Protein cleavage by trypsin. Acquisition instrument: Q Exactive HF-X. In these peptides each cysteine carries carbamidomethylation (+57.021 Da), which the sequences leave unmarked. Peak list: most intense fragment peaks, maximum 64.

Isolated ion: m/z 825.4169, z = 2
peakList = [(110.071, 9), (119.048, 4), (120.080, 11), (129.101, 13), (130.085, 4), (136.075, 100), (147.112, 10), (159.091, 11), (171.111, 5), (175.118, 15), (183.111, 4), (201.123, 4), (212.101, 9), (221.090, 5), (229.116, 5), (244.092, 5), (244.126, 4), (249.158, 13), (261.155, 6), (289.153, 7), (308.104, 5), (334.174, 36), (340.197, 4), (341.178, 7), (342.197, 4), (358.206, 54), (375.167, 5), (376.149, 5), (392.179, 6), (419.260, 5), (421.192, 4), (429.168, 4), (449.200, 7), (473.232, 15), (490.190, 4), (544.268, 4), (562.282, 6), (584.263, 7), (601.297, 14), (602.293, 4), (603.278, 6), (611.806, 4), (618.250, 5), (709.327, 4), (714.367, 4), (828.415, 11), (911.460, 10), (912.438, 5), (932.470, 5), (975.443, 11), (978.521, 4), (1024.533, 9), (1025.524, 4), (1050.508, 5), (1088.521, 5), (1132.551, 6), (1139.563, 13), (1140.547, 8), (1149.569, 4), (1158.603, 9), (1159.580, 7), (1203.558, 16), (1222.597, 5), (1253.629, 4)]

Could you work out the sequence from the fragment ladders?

Taking the precursor at m/z 825.4169 with its charge of 2+, we get a neutral mass of 1648.819 Da.

The y-ion series, read from the C-terminus, with a start of 19.018 (water plus a proton):
y1 147.112: +128.094 = K
y2 261.155: +114.043 = N
y3 358.206: +97.051 = P
y4 473.232: +115.026 = D
y5 601.297: +128.065 = Q
y6 714.367: +113.070 = L/I
y7 828.415: +114.048 = N
y8 975.443: +147.028 = M(+15.99)
y9 1088.521: +113.078 = L/I
y10 1203.558: +115.037 = D
Mass difference, last y ion to MH+: 446.27 = a stretch of undetermined residues

b series from the N-terminal end, starting value H+ (1.007):
b2 171.111: +170.104 = a gap, perhaps A + V, or G + L/I
b3 334.174: +163.063 = Y
b5 562.282: +228.108 = a gap, perhaps D + L/I, or E + V, or M + P

Across the two ladders, b 334.174 to the complement of y 1203.558: 113.10 = L/I

What the steps support is [170.104 Da]YLDLM(ox)NLQDPNK; they leave the rest open. L stands for leucine or isoleucine, which have the same mass.

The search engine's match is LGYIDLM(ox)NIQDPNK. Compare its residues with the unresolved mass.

170.104 Da is LG, whose residues add up to 170.106.
Total: 1648.813 Da calculated, 1648.819 Da from the precursor.

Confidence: 99%
Identified fragments:
- Imm-Y, 136.08
- y3, 358.21
- b3, 334.17
- y10, 1203.56
- y4, 473.23
- y5, 601.30
- y10-CH4SO, 1139.56
- y1-H2O, 129.10
- y7, 828.42
- y8, 975.44
- y1, 147.11
- internal PN, 212.10
- y9-CH4SO, 1024.53
- y3-NH3, 341.18
- b10-H2O, 1159.58
- y5-NH3, 584.26
- internal GYID, 449.20
- internal YID, 392.18
- b5, 562.28
- y2, 261.16
- b2, 171.11
- y9, 1088.52
- internal LM(ox)N, 375.17
- internal ID, 229.12
- internal QD, 244.09
- internal GY, 221.09
- internal DLM(ox), 376.15
- internal ID-CO, 201.12
- y3-H2O, 340.20
- y6, 714.37
- b5-H2O, 544.27
- internal DLM(ox)N, 490.19
- y2-NH3, 244.13
- internal IDL, 342.20
- y1-NH3, 130.09